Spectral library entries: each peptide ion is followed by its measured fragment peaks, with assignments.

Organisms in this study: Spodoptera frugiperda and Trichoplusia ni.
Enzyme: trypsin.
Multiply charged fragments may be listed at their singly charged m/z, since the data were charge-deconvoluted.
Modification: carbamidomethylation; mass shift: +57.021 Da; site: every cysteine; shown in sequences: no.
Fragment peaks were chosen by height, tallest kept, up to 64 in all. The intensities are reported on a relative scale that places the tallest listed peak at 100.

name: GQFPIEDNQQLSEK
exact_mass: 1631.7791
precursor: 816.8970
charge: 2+
mzs: [120.081,129.066,129.102,130.087,141.066,147.113,152.035,158.093,169.061,183.150,186.088,211.145,217.134,245.129,258.145,276.157,288.134,333.157,340.187,363.188,413.182,455.214,476.272,486.194,487.257,569.258,587.305,599.285,602.292,604.330,615.235,641.822,680.291,697.319,711.295,714.351,715.356,728.322,732.390,808.351,825.375,829.410,846.433,921.433,926.394,938.459,944.430,961.460,972.443,1025.488,1072.493,1073.484,1090.502,1100.473,1136.512,1154.543,1185.568,1203.586,1282.634,1283.617,1300.639,1302.616,1430.688,1447.707]
intensities: [4,2,2,1,2,3,2,1,13,18,44,7,2,3,2,2,2,7,5,11,2,4,7,2,1,2,3,1,1,6,2,1,2,4,2,2,3,2,4,3,6,2,12,3,1,4,2,20,1,2,4,5,48,1,2,3,2,22,2,10,100,1,2,23]
label: ["F immonium",null,"y1-18","y1-17",null,"y1",null,"a2","b2-17","internal PI-28","b2","internal PI","internal FP-28","internal FP","y2-18","y2",null,"b3","internal PIE","y3","b4-17","internal PIED","y4","internal DNQQ","internal FPIE","internal PIEDN","y5-17",null,"y10^2+","y5",null,"y11-18^2+",null,"internal PIEDNQ",null,null,"y6-17",null,"y6",null,null,"y7-17","y7",null,null,null,"y8-17","y8",null,null,"y9-18","y9-17","y9",null,null,null,"y10-18","y10","y11-18","y11-17","y11",null,"y12-17","y12"]
ID confidence: 0.99